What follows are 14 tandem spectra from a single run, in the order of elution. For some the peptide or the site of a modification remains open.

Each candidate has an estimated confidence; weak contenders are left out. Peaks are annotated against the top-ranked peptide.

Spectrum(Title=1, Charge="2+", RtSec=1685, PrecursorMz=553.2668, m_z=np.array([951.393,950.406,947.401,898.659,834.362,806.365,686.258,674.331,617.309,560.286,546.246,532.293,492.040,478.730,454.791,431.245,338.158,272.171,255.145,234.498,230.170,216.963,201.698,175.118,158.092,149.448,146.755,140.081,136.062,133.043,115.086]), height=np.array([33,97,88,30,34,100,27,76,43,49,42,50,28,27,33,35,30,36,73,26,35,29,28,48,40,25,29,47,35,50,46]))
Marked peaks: y1 (175.118) | y2 (272.171) | y5 (546.246) | b3 (431.245) | b4 (560.286) | b5 (617.309) | b6 (674.331) | b7 (834.362) | y1-NH3 (158.092) | y2-NH3 (255.145) | a4 (532.293) | a7 (806.365) | imm C(cam) (133.043) | tag ion (230.170)
Peptide matches:
#1 (tmt)-GGSEGGC(cam)PR - confident
Mods: a TMT 6/10/11-plex tag on the N-terminus and carbamidomethylation on C7
Calculated mass: 1104.5185 Da
Bonds covered: 6 of 8
Order not fixed by the main ion series: G1-S3

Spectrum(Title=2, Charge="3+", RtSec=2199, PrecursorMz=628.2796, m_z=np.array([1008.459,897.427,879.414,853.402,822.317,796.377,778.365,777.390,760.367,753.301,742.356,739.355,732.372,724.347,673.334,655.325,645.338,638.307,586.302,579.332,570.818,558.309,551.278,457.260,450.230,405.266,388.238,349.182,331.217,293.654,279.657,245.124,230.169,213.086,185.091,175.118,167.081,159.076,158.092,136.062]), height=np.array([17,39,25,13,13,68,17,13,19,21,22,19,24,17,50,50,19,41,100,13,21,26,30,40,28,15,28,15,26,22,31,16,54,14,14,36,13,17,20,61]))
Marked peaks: y1 (175.118) | y3 (349.182) | y4 (450.230) | y5 (551.278) | y6 (638.307) | y7 (739.355) | y8 (796.377) | y9 (897.427) | b1 (331.217) | b2 (388.238) | y1-NH3 (158.092) | y2-NH3 (245.124) | y8-H2O (778.365) | y9-H2O (879.414) | y10-NH3 (1008.459) | b3-H3PO4 (457.260) | b4-H3PO4 (586.302) | b5-H3PO4 (673.334) | b5-H2O (753.301) | b6-H3PO4 (760.367) | int TG (159.076) | tag ion (230.169)
Peptide matches:
#1 (tmt)-TGS(ph)ESSQTGTSTTSSR - confident
Mods: a TMT 6/10/11-plex tag on the N-terminus and phosphorylation on S3
Calculated mass: 1881.8156 Da
Bonds covered: 10 of 15
Order not fixed by the main ion series: S3-Q7

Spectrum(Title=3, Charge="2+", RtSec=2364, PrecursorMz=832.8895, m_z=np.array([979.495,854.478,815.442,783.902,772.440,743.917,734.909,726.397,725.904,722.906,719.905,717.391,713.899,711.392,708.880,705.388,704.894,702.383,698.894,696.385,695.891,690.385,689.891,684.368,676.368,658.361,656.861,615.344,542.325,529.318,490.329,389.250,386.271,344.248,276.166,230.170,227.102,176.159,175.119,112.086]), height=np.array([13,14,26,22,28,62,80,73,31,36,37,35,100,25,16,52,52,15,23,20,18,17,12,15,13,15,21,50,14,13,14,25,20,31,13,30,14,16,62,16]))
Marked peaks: y1 (175.119) | y2 (276.166) | y3 (389.250) | y5 (615.344) | b1 (386.271) | y6-H3PO4 (684.368) | b3-H2O (542.325) | prec-H3PO4++ (783.902) | imm R-NH3 (112.086) | tag ion (230.170)
Peptide matches:
#1 (tmt)-RSSRS(ph)S(ph)PELTR - tentative
#2 (tmt)-RSS(ph)RSS(ph)PELTR - doubtful
#3 (tmt)-RS(ph)SRSS(ph)PELTR - doubtful
#4 (tmt)-RSS(ph)RS(ph)SPELTR - doubtful

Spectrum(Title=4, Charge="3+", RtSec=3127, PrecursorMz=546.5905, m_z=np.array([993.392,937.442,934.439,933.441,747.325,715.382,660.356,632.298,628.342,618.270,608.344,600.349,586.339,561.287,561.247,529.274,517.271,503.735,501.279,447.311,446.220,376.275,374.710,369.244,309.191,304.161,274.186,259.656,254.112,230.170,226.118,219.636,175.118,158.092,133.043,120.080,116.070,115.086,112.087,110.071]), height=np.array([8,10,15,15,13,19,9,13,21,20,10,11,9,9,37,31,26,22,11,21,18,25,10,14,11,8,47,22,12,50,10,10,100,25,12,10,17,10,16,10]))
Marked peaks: y1 (175.118) | y2 (274.186) | y4 (517.271) | y5 (632.298) | y6 (747.325) | y8 (993.392) | b5++ (446.220) | b6++ (503.735) | b7++ (561.247) | b8++ (618.270) | y1-NH3 (158.092) | b2-NH3 (529.274) | b3-NH3 (628.342) | imm R-NH3 (112.087) | imm C(cam) (133.043) | tag ion (230.170)
Peptide matches:
#1 (tmt)-RC(cam)VMDDDNEVR - confident
Mods: a TMT 6/10/11-plex tag on the N-terminus and carbamidomethylation on C2
Calculated mass: 1636.7500 Da
Bonds covered: 7 of 10
Order not fixed by the main ion series: R1-V3, M4-D5

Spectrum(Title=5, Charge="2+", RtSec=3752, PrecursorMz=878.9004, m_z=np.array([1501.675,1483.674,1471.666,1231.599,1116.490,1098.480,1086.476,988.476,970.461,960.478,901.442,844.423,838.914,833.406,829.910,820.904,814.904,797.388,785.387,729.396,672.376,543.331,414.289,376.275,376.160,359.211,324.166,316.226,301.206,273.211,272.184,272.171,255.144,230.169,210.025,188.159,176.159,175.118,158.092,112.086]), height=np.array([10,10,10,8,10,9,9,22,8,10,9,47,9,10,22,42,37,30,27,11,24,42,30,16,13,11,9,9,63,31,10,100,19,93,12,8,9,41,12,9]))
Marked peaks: y1 (175.118) | y2 (272.171) | b1 (301.206) | b2 (414.289) | b3 (543.331) | b4 (672.376) | b5 (729.396) | b6 (844.423) | b7 (901.442) | b8 (988.476) | b11 (1231.599) | y1-NH3 (158.092) | y2-NH3 (255.144) | y7-H2O++ (376.160) | y12-H3PO4 (1116.490) | b8-H2O (970.461) | a1 (273.211) | a8 (960.478) | prec-H3PO4++ (829.910) | imm R-NH3 (112.086) | tag ion (230.169)
Peptide matches:
#1 (tmt)-ALEEGDGSVSGSS(ph)PR - fairly confident
#2 (tmt)-ALEEGDGSVSGS(ph)SPR - doubtful
Mods: a TMT 6/10/11-plex tag on the N-terminus and phosphorylation on S13
Calculated mass: 1755.7879 Da
Bonds covered: 11 of 14
Order not fixed by the main ion series: V9-G11, S12-S13

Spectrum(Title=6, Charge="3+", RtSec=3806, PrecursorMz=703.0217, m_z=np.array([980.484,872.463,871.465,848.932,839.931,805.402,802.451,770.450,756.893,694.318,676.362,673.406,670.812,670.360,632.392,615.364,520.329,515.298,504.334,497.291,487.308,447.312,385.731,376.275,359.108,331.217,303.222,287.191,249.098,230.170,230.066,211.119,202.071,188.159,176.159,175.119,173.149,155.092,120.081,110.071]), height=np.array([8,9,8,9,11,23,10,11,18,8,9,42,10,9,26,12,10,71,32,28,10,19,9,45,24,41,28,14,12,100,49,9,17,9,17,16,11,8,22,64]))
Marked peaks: y1 (376.275) | y2 (447.312) | y4 (673.406) | y5 (802.451) | y7++ (515.298) | y12++ (756.893) | b1 (331.217) | y14-H3PO4++ (839.931) | b3-H3PO4 (497.291) | b8-H3PO4 (980.484) | a1 (303.222) | prec-H3PO4+++ (670.360) | tag ion (230.170)
Peptide matches:
#1 (tmt)-TPS(ph)PAAEDAREPEAK(tmt) - confident
Mods: a TMT 6/10/11-plex tag on the N-terminus, phosphorylation on S3 and a TMT 6/10/11-plex tag on K15
Calculated mass: 2106.0400 Da
Bonds covered: 7 of 14
Order not fixed by the main ion series: P2-S3, P4-D8, A9-R10, P12-E13

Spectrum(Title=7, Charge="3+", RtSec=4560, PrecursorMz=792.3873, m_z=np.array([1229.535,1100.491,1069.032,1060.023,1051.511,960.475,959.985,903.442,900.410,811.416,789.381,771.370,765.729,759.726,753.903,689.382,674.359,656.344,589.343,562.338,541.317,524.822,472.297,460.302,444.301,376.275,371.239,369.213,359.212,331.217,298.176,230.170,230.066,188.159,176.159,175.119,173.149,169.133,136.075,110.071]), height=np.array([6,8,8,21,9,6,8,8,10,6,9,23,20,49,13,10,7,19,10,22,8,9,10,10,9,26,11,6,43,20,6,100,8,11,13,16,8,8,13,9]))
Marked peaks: y1 (376.275) | y3 (562.338) | y4++ (460.302) | y5++ (524.822) | y6++ (589.343) | y8++ (689.382) | y9++ (753.903) | y10++ (811.416) | b1 (359.212) | b2 (472.297) | y12-H3PO4++ (903.442) | y13-H3PO4++ (959.985) | b3-H3PO4 (541.317) | b4-H3PO4 (656.344) | b5-H3PO4 (771.370) | b6-H3PO4 (900.410) | b8-H3PO4 (1100.491) | b9-H3PO4 (1229.535) | a1 (331.217) | a2 (444.301) | prec-H3PO4+++ (759.726) | tag ion (230.170)
Peptide matches:
#1 (tmt)-EIS(ph)DDEAEEEK(tmt)GEK(tmt) - confident
Mods: a TMT 6/10/11-plex tag on the N-terminus, phosphorylation on S3, a TMT 6/10/11-plex tag on K11 and a TMT 6/10/11-plex tag on K14
Calculated mass: 2374.1397 Da
Bonds covered: 10 of 13
Order not fixed by the main ion series: S3-D4, A7-E8, G12-E13

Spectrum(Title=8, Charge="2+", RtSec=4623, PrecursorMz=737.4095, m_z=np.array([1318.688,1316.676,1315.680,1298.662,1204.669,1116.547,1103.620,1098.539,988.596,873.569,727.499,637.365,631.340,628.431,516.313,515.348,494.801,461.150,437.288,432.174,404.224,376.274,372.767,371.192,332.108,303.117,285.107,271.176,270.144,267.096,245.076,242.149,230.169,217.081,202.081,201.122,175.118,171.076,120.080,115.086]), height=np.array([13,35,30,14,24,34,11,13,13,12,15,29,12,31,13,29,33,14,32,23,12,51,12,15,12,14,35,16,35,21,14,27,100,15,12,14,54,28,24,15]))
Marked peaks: y1 (376.274) | y5 (873.569) | y5++ (437.288) | y6 (988.596) | y6++ (494.801) | y7 (1103.620) | y8 (1204.669) | b2 (171.076) | b3 (270.144) | b4 (371.192) | b10 (1098.539) | y2-NH3 (515.348) | y3-NH3 (628.431) | y4-NH3 (727.499) | a3 (242.149) | int TDD (332.108) | int TDDE (461.150) | tag ion (230.169)
Peptide matches:
#1 (ac)-GAVTDDEVIRK(tmt) - confident
Mods: acetylation on the N-terminus and a TMT 6/10/11-plex tag on K11
Calculated mass: 1472.8038 Da
Bonds covered: 6 of 10
Order not fixed by the main ion series: G1-A2, E7-R10

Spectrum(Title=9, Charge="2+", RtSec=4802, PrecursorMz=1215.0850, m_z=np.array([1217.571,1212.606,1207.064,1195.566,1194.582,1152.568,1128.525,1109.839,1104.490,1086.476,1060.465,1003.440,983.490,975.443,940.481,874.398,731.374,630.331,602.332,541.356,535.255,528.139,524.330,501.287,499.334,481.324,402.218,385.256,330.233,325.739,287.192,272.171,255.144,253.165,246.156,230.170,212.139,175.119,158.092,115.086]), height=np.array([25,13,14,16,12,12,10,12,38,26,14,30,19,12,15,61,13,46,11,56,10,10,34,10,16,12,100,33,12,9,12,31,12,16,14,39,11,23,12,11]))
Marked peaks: y1 (175.119) | y2 (272.171) | y4 (541.356) | y10 (1212.606) | b1 (287.192) | b2 (402.218) | b3 (501.287) | b4 (630.331) | b6 (874.398) | b7 (1003.440) | b8 (1104.490) | b9 (1217.571) | y1-NH3 (158.092) | y2-NH3 (255.144) | y4-NH3 (524.330) | y8-NH3 (983.490) | y10-H2O (1194.582) | y10-NH3 (1195.566) | b8-H2O (1086.476) | a4 (602.332) | a7 (975.443) | tag ion (230.170)
Peptide matches:
#1 (tmt)-GDVEEDETIPDSEQDIRPR - confident
Mods: a TMT 6/10/11-plex tag on the N-terminus
Calculated mass: 2428.1557 Da
Bonds covered: 11 of 18
Order not fixed by the main ion series: E5-D6, P10-D15, I16-R17

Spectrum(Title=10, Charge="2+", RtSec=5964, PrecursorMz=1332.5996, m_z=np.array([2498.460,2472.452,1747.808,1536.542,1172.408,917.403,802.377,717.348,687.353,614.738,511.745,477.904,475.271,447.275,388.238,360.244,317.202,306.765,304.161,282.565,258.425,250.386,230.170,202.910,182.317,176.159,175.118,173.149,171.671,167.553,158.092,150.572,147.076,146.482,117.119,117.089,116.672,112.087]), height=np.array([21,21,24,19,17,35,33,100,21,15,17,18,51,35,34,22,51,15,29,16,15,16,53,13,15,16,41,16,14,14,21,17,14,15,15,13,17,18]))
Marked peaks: y1 (175.118) | y2 (304.161) | y6 (717.348) | b1 (317.202) | b2 (388.238) | b3 (475.271) | b5 (687.353) | b6 (802.377) | b7 (917.403) | y1-NH3 (158.092) | a2 (360.244) | a3 (447.275) | imm R-NH3 (112.087) | tag ion (230.170)
Peptide matches:
#1 (tmt)-SASPDDDLGSSNWEAADLGNEER - fairly confident
Mods: a TMT 6/10/11-plex tag on the N-terminus
Calculated mass: 2663.1786 Da
Bonds covered: 9 of 22
Order not fixed by the main ion series: P4-D5, L8-D17, L18-E21

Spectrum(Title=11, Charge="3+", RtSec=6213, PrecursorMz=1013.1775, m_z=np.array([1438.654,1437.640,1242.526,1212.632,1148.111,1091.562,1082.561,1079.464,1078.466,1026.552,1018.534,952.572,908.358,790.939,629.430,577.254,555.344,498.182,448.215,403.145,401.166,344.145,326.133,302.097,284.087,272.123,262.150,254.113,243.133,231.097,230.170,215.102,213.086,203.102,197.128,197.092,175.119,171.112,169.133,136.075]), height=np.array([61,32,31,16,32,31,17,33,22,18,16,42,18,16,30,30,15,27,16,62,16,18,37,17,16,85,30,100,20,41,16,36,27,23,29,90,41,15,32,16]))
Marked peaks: y1 (175.119) | y3 (629.430) | y6 (952.572) | y16++ (1026.552) | b2 (215.102) | b3 (344.145) | b4 (401.166) | y17-NH3++ (1082.561) | b2-H2O (197.092) | b3-H2O (326.133) | b5-H2O (498.182) | int GDV (272.123) | int EGD-H2O (284.087) | int EGD (302.097) | int TEGD (403.145) | tag ion (230.170)
Peptide matches:
#1 (ac)-ATEGDVELELETETSGPERPPEK(tmt)PR - fairly confident
Mods: acetylation on the N-terminus and a TMT 6/10/11-plex tag on K23
Calculated mass: 3036.5090 Da
Bonds covered: 7 of 24
Order not fixed by the main ion series: A1-T2, D5-E9, L10-R19, P20-E22, K23-P24

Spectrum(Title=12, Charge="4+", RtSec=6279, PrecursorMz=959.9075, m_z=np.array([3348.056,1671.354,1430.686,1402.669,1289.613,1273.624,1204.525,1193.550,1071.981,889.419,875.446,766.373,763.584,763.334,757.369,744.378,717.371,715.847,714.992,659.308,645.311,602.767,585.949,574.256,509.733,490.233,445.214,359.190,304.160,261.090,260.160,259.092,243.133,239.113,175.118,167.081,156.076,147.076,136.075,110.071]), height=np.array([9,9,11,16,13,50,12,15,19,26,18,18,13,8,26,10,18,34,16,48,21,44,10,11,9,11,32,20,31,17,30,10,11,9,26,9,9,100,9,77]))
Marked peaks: y1 (147.076) | y2 (260.160) | b4 (717.371) | b4++ (359.190) | b6 (889.419) | b6++ (445.214) | b7++ (509.733) | b8++ (574.256) | b9 (1204.525) | b9++ (602.767) | b10++ (659.308) | b11 (1430.686) | b11++ (715.847) | b12++ (766.373) | b14+++ (585.949) | b17++ (1071.981) | b17+++ (714.992) | y2-NH3 (243.133) | b5-NH3 (757.369) | int TH (239.113) | int EE (259.092) | imm H (110.071)
Peptide matches:
#1 (tmt)-TRDDGDEEGLLTHSEEELEHS(ph)QDTDADDGALQ - tentative
#2 (tmt)-TRDDGDEEGLLTHSEEELEHSQDT(ph)DADDGALQ - doubtful

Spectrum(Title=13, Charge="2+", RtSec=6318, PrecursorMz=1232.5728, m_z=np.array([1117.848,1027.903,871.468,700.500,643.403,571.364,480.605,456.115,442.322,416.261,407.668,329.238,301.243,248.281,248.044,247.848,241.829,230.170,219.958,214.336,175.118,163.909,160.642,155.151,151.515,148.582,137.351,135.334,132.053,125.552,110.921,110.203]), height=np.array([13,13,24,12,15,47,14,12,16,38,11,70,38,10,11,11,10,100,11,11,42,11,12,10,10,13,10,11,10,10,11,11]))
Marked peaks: y1 (175.118) | y3 (416.261) | b1 (329.238) | b2 (442.322) | b3 (571.364) | b6 (871.468) | a1 (301.243) | tag ion (230.170)
Peptide matches:
#1 (tmt)-VLEANDGSGMLDEDEEDLQR - fairly confident
Mods: a TMT 6/10/11-plex tag on the N-terminus
Calculated mass: 2463.1274 Da
Bonds covered: 6 of 19
Order not fixed by the main ion series: A4-D6, G7-D17, L18-Q19

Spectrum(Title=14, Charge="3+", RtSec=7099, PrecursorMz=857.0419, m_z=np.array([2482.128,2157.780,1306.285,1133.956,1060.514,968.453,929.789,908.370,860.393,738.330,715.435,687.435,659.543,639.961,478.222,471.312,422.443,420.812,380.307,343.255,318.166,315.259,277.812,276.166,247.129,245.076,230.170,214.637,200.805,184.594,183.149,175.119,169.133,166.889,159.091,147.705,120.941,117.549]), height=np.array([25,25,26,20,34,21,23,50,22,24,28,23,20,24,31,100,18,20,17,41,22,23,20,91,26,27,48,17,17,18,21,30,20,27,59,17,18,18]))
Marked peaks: y1 (175.119) | y2 (276.166) | y4 (478.222) | y7 (908.370) | b1 (343.255) | b2 (471.312) | b4 (715.435) | b7 (1060.514) | a1 (315.259) | a4 (687.435) | int DE (245.076) | imm W (159.091) | tag ion (230.170)
Peptide matches:
#1 (tmt)-IQPFDDDEDEDIWEDSDTR - fairly confident
Mods: a TMT 6/10/11-plex tag on the N-terminus
Calculated mass: 2568.0979 Da
Bonds covered: 8 of 18
Order not fixed by the main ion series: P3-F4, E8-I12, W13-D15, S16-D17

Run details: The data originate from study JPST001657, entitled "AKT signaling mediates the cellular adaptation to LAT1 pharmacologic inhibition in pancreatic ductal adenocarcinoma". The sample analysed here came from Homo sapiens. The study asks how pancreatic cancer cells adapt to pharmacologic inhibition of the amino acid transporter LAT1. MIA PaCa-2 cells were treated with the LAT1 inhibitor JPH203, and a second experiment combined it with the AKT inhibitor MK-2206. Each experiment is one TMT-multiplexed set: the phosphoproteomics set was enriched by IMAC and run as several fractions, and the combination set was run as two runs. Sample details: strain: MIA PaCa-2; material: cells. Cleaved with trypsin. Instrument = Q Exactive.